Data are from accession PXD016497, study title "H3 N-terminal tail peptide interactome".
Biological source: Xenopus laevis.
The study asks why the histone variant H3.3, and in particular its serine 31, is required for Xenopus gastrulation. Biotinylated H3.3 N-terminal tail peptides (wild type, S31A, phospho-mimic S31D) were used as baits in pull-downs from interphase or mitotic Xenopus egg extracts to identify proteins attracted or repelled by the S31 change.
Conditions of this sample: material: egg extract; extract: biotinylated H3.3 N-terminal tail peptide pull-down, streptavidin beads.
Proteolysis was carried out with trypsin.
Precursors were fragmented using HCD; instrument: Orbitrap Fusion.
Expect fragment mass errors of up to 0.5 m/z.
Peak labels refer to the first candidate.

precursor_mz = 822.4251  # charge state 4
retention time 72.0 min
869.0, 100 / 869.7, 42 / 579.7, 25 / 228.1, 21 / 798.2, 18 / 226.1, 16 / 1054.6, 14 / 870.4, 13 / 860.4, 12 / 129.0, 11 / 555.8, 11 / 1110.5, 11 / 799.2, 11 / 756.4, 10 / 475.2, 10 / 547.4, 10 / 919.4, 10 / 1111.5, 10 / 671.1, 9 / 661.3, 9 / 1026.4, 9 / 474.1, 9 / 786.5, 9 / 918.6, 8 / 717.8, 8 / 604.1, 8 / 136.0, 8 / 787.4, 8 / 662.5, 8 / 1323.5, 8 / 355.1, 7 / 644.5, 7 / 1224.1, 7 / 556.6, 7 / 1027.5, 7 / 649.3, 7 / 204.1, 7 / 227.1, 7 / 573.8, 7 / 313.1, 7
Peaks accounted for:
- 204.1: y2 +GK
- 649.3: y6
- 786.5: y7 +H
- 1110.5: y11
- 555.8: y11^2
- 756.4: y15^2
- 547.4: y16^3 +Q
- 869.0: y17^2 +P
- 579.7: y17^3
- 918.6: y18^2 +V
- 228.1: b2 +IN
- 671.1: b6
- 1026.4: b9 +PEE
- 129.0: y1-18
- 860.4: y17-17^2 or y17-18^2
- 1027.5: b9 13C
Proposed peptide: INPFKAPEEPQSLVPQENSAGPGLHQAFVGK (0.90)
Modified residues: none
Molecular formula: C148H228N40O45
Calculated mass: 3285.6782 Da
Intensity explained: 51%
Backbone bonds with an ion: 11 of 30
Order taken from the database: I1-N2, P3-A6, P7-E9, P10-L13, E17-A20, G21-L24, Q26-V29, G30-K31